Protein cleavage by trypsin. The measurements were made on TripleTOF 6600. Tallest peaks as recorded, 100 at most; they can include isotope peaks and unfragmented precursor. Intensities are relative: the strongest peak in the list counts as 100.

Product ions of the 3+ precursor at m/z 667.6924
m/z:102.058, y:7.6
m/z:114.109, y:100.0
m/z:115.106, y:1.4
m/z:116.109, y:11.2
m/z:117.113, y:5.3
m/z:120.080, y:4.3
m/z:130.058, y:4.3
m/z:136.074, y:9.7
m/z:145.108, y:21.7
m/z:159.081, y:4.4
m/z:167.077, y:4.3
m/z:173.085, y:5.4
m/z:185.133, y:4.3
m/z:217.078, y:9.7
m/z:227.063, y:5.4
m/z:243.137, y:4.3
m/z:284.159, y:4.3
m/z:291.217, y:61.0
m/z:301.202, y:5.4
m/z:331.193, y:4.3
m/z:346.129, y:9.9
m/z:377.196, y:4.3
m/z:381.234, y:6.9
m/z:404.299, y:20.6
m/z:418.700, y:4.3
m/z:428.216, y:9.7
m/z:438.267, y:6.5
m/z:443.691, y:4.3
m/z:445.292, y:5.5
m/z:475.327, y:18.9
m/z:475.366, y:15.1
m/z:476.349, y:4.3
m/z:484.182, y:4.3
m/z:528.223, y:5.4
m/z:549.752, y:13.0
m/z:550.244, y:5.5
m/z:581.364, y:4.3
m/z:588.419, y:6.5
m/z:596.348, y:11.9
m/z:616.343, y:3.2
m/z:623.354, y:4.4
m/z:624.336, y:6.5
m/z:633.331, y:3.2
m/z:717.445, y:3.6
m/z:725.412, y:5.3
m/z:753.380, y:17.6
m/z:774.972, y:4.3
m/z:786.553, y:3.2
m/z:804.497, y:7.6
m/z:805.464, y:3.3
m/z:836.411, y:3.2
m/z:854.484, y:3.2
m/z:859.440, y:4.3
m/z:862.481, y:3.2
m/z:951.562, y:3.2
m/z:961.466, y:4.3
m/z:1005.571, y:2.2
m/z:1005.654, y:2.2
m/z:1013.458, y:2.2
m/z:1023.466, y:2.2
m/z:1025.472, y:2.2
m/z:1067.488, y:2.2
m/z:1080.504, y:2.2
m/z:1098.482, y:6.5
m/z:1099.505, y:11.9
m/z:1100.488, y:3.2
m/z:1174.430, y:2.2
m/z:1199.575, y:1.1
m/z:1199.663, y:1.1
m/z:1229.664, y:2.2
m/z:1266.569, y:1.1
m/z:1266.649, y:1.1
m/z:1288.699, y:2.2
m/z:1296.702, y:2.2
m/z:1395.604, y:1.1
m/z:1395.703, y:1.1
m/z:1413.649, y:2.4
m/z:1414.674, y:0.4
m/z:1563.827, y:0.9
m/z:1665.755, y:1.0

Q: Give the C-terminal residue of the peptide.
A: K = lysine.

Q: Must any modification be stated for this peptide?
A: Yes. What should be reported: an iTRAQ 4-plex tag on the N-terminus and an iTRAQ 4-plex tag on K15.

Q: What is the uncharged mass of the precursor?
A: 2000.055 Da = 3 × (m/z − 1.00728).

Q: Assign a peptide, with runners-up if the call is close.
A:
1. [iTRAQ4plex]-VHGWETEDVSEIALK[iTRAQ4plex] (99%)

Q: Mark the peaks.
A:
| m/z | ion |
|---|---|
| 291.217 | y1 |
| 404.299 | y2 |
| 475.327 | y3 |
| 588.419 | y4 |
| 804.497 | y6 |
| 1563.827 | y12 |
| 381.234 | b2 |
| 438.267 | b3 |
| 624.336 | b4 |
| 753.380 | b5 |
| 377.196 | b5^2 |
| 1098.482 | b8 |
| 549.752 | b8^2 |
| 1413.649 | b11 |
| 836.411 | b6-H2O |
| 1080.504 | b8-H2O |
| 1266.569 | b10-H2O |
| 1395.604 | b11-H2O |
| 145.108 | cleaved tag |
| 114.109 | reporter |
| 115.106 | reporter |
| 116.109 | reporter |
| 117.113 | reporter |

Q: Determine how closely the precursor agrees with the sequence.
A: The error is +4.8 ppm, given a calculated m/z of 667.6892.

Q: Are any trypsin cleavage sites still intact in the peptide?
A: Zero.

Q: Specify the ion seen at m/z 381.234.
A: m/z 381.234 is b2: the first 2 residues (VH), charge 1+.

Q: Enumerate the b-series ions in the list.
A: b2, b3, b4, b5, b8 and b11.